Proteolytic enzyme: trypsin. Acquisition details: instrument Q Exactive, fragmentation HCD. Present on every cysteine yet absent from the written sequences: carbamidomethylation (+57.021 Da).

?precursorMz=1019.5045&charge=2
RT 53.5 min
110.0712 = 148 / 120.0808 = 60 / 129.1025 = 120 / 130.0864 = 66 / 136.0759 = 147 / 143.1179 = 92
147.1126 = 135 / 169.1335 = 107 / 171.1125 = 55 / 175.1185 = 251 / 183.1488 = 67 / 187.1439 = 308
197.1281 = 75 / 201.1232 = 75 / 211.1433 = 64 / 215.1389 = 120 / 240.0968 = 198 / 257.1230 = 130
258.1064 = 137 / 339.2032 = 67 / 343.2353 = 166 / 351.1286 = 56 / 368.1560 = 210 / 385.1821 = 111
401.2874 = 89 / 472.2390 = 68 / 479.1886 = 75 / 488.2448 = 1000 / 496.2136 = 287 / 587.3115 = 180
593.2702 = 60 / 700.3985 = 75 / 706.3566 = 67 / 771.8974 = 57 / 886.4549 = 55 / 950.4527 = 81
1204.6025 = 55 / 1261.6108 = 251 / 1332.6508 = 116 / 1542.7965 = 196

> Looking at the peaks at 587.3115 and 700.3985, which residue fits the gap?
A residue mass of 113.0841, that of leucine or isoleucine (L/I), matches the observed gap of 113.0870.

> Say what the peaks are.
488.2448 → y4
496.2136 → b4
1261.6108 → y11
175.1185 → y1
368.1560 → b3
240.0968 → b2
1542.7965 → y14
587.3115 → y5
257.1230 → internal QQ
1332.6508 → y12
385.1821 → internal QQQ
169.1335 → internal VP-CO
197.1281 → internal VP
700.3985 → y6
479.1886 → b4-NH3
339.2032 → internal QPL
183.1488 → internal PL-CO
706.3566 → b6
211.1433 → internal PL
120.0808 → imm. F
593.2702 → b5
771.8974 → y14++
351.1286 → b3-NH3
1204.6025 → y10

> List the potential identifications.
#1 (pyro)-QQQQPLAGFQNDIVPSER - 99%